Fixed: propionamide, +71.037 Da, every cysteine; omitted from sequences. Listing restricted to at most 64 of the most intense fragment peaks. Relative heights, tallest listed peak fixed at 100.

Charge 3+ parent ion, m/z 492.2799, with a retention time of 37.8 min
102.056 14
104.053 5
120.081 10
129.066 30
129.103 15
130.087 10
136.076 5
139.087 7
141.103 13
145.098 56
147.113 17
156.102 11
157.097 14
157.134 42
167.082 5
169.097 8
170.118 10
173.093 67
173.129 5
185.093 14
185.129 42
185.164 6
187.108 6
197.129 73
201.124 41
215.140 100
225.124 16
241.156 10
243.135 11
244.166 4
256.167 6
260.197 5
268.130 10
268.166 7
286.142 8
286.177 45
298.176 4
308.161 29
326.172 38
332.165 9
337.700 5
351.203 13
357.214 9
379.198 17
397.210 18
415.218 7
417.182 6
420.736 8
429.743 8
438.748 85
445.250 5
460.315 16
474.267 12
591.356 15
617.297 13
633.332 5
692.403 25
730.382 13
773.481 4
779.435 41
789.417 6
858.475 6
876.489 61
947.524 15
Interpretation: EITALAPSTMK[+72.0211]IK [0.75]
Measured neutral mass: 1473.818 Da
Assignments:
a2: 215.140
y7^2: 438.748
int TA: 173.093
y7: 876.489
int TA-CO: 145.098
int ITA: 286.177
int AL-CO: 157.134
int AL: 185.129
y6: 779.435
b3-H2O: 326.172
y5: 692.403
b4-H2O: 397.210
y1: 147.113
y3: 460.315
b2-H2O: 225.124
y8: 947.524
y4: 591.356
y1-H2O: 129.103
int PS: 185.093
int PS-CO: 157.097
a1: 102.056
int PSTMK[+72.0211]: 617.297
int PSTMK[+72.0211]I: 730.382
int AP-CO: 141.103
y8^2: 474.267
b2: 243.135
y1-NH3: 130.087
int PST-H2O: 268.130
int TALA: 357.214
int MK[+72.0211]: 332.165
y7-H2O^2: 429.743
int AP: 169.097
int PST: 286.142
int ITA-H2O: 268.166
b4: 415.218
int PSTM: 417.182
int ALA: 256.167
y7-H2O: 858.475
int MK[+72.0211]I: 445.250
y2: 260.197
M immonium: 104.053
y5-H2O^2: 337.700
int PS-H2O: 167.082

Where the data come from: Species of origin: Homo sapiens. Conditions of this sample: material: primary hepatic stellate cells; treatment: vehicle (PBS); time: 1 h; extract: anti-His tag co-immunoprecipitation. The digestion used trypsin. Note that the data were acquired on Orbitrap Fusion with HCD fragmentation.